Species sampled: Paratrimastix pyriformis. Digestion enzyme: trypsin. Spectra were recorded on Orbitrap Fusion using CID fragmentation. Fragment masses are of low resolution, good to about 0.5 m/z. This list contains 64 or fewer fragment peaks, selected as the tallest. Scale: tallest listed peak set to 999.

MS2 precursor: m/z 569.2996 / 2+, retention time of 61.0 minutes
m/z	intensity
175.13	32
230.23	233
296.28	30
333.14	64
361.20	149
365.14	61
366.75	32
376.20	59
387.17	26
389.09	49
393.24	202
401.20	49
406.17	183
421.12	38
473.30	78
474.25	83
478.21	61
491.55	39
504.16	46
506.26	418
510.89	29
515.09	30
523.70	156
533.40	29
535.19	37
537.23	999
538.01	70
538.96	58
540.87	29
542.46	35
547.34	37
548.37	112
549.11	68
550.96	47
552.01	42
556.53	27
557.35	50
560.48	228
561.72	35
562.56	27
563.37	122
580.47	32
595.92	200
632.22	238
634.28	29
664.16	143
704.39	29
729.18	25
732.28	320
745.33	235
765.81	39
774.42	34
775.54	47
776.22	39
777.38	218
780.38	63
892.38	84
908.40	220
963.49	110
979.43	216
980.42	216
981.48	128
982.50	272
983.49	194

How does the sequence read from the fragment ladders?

In neutral form, the 2+ precursor at m/z 569.2996 has a mass of 1136.585 Da.

With water plus a proton (19.018) as the starting point, the y ladder from the C-terminus reads:
y1 175.13: +156.11 = R
y3 406.17: +231.04 = a gap consistent with A + C(+57.02)
y4 535.19: +129.02 = E
y5 632.22: +97.03 = P
y6 745.33: +113.11 = L/I
Beyond the last y ion, up to the whole peptide (MH+): 392.26 = Y with the terminal +229.16

b series, reading in from the N-terminus, initial value a proton (1.007):
b1 393.24: +392.23 = Y with the terminal +229.16
b2 506.26: +113.02 = L/I
b4 732.28: +226.02 = a gap consistent with E + P, or L/I + L/I
b5 892.38: +160.10 = C(+57.02)
b6 963.49: +71.11 = A
Last b -> MH+ - H2O (whole peptide): 156.09 = R

So the match is (tmt)-YLPEC(cam)AR, and its mass works out to 1136.585 Da. The mass differences alone cannot distinguish L from I.

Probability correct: 99%
Peak labels:
175.13,y1
365.14,a1
389.09,y3-17
393.24,b1
406.17,y3
478.21,a2
506.26,b2
535.19,y4
560.48,p-18(2+)
632.22,y5
704.39,a4
732.28,b4
745.33,y6
892.38,b5
963.49,b6